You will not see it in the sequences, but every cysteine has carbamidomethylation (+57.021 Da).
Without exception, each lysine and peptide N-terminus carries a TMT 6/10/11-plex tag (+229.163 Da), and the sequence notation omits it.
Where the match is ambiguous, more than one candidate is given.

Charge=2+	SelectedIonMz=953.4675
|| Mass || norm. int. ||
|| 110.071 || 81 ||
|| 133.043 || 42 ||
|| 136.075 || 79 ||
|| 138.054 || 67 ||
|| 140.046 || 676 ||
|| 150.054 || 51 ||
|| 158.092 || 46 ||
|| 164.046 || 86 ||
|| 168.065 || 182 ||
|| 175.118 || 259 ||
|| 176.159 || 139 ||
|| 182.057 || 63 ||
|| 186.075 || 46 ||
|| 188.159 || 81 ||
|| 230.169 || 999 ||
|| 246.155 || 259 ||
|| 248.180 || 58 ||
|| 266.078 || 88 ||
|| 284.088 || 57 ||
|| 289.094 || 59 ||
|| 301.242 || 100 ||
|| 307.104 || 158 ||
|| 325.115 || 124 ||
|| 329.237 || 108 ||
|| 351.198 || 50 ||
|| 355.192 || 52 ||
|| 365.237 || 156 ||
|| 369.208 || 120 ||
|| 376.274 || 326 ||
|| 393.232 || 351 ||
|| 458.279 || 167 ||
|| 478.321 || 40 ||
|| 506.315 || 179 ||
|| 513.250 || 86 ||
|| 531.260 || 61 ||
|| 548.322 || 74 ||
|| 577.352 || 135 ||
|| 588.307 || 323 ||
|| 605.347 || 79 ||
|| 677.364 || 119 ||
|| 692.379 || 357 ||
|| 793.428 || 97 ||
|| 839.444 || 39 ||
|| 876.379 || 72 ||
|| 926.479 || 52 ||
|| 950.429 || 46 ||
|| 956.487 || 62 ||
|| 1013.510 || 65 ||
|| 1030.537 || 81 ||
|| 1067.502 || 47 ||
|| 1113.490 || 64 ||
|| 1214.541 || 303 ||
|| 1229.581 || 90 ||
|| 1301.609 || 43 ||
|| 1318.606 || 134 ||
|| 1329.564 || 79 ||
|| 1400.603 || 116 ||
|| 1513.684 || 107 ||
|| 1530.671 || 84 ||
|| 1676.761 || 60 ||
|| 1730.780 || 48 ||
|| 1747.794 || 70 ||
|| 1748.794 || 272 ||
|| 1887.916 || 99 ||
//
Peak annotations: {"175.118": "y1", "246.155": "y2", "588.307": "y5", "950.429": "y8", "1113.490": "y9", "1214.541": "y10", "1329.564": "y11", "1400.603": "y12", "1513.684": "y13", "393.232": "b1", "506.315": "b2", "577.352": "b3", "692.379": "b4", "793.428": "b5", "956.487": "b6", "1013.510": "b7", "1318.606": "b9", "158.092": "y1-NH3", "876.379": "y7-NH3", "365.237": "a1", "478.321": "a2", "136.075": "immonium Y", "230.169": "whole tag"}
Leading candidate: YLADTYGW[+3.9949]DVNEAR (prob. 0.90)
Modified residues: oxidation to kynurenine on W8 | Molecular formula: C82[13C]4H125N20[15N]O28 | Explained intensity: 50% | Cleavages seen: 10 of 13 | Neutral mass: 1904.920 Da | Order taken from the database: W8-D9, V10-E12

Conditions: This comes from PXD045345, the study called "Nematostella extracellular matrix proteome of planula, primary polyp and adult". The sample was taken from Nematostella vectensis. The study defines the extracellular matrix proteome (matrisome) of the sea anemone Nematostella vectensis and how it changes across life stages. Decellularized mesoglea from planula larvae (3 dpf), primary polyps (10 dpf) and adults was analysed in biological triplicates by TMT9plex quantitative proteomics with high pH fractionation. Sample conditions: material: decellularized mesoglea (extracellular matrix). Proteins were subjected to digestion with trypsin. Recorded on Q Exactive.